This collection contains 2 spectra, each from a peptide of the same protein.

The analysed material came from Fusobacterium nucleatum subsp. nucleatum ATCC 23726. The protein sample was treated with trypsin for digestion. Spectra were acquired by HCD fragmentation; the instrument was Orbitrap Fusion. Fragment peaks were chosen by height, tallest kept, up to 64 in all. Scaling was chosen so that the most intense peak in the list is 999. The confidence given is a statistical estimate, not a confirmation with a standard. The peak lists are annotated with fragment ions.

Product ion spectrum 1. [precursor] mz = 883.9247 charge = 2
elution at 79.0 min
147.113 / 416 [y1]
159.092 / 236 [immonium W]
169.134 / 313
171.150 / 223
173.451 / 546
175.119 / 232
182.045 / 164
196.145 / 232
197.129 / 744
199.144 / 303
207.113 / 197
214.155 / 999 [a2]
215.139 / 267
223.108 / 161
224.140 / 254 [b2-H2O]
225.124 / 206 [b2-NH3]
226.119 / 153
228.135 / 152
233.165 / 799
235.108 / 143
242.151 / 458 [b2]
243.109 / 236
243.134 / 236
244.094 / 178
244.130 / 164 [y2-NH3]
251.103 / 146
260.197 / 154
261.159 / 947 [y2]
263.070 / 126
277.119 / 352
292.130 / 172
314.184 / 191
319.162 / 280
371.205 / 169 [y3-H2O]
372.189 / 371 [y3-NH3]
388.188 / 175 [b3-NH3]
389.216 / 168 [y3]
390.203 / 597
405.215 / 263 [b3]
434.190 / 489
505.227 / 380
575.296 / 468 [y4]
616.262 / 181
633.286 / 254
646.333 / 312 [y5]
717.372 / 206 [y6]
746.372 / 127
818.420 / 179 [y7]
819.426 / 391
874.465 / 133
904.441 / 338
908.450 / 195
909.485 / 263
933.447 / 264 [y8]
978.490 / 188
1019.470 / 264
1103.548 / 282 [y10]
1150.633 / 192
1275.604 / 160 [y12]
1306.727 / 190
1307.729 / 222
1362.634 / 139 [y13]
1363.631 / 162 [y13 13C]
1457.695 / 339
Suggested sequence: QLYSGN(deam)GIDTAAWQNK
Confidence in the match: almost certain

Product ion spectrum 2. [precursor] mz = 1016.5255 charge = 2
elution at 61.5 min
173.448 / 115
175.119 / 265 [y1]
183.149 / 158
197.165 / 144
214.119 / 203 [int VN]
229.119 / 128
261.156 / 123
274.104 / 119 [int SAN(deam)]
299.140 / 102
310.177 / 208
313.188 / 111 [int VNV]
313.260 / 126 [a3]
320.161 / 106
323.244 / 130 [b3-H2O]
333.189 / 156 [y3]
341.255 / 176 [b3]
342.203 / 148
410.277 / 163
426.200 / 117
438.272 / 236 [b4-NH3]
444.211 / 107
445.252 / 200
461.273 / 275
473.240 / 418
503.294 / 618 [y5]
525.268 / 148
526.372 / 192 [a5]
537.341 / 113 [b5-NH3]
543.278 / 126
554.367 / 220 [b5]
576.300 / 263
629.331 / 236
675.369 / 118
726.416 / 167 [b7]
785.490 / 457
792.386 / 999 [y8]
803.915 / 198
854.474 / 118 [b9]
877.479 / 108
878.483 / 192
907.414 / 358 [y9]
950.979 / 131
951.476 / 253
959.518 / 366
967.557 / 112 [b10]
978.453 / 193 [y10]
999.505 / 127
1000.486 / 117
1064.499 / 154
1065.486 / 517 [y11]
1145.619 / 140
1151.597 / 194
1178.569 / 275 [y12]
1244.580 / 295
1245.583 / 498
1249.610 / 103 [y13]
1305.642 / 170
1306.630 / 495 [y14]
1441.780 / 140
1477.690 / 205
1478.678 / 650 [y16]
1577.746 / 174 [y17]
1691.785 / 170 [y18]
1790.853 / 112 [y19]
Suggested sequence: KIVNVGDGAISAN(deam)SSDAVTGR
Confidence in the match: almost certain

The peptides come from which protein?
Hep/Hag repeat protein (HMPREF0397_0351, D5RAW6).

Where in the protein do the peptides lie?
KIVNVGDGAISANSSDAVTGR (226-246), QLYSGNGIDTAAWQNK (247-262).

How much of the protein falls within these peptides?
37 of 492 residues; coverage 8%.